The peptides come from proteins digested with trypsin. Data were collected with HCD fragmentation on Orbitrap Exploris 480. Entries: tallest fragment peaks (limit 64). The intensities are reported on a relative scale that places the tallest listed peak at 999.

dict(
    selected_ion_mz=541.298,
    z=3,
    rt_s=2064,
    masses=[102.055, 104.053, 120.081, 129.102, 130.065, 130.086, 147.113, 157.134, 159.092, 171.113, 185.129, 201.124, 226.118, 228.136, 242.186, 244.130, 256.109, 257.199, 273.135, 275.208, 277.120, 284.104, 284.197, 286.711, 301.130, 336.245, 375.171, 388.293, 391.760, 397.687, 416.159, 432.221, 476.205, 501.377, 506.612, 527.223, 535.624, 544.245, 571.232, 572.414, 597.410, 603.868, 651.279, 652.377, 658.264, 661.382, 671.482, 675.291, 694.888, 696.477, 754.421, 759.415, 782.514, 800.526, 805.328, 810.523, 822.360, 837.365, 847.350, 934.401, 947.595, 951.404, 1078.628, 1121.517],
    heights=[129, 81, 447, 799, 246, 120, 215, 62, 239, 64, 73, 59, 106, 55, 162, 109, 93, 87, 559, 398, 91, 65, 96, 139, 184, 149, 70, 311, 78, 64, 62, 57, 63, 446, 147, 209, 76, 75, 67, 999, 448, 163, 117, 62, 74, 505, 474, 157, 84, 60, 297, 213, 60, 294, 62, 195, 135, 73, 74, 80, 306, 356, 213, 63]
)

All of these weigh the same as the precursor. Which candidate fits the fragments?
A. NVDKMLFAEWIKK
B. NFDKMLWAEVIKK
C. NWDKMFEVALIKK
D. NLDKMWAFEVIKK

NWDKMFEVALIKK, choice C.

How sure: near certain
Assigned peaks:
147.113	y1
275.208	y2
388.293	y3
501.377	y4
572.414	y5
286.711	y5++
671.482	y6
336.245	y6++
800.526	y7
947.595	y8
1078.628	y9
603.868	y10++
661.382	y11++
754.421	y12++
301.130	b2
416.159	b3
675.291	b5
822.360	b6
951.404	b7
476.205	b7++
1121.517	b9
129.102	y1-H2O
130.086	y1-NH3
257.199	y2-H2O
782.514	y7-H2O
391.760	y7-H2O++
652.377	y11-H2O++
284.104	b2-NH3
527.223	b4-NH3
658.264	b5-NH3
805.328	b6-NH3
273.135	a2
535.624	prec-NH3+++
157.134	int AL-CO
171.113	int VA
185.129	int AL
242.186	int IK
244.130	int DK
277.120	int FE
284.197	int VAL
375.171	int DKM
102.055	immonium E
104.053	immonium M
120.081	immonium F
159.092	immonium W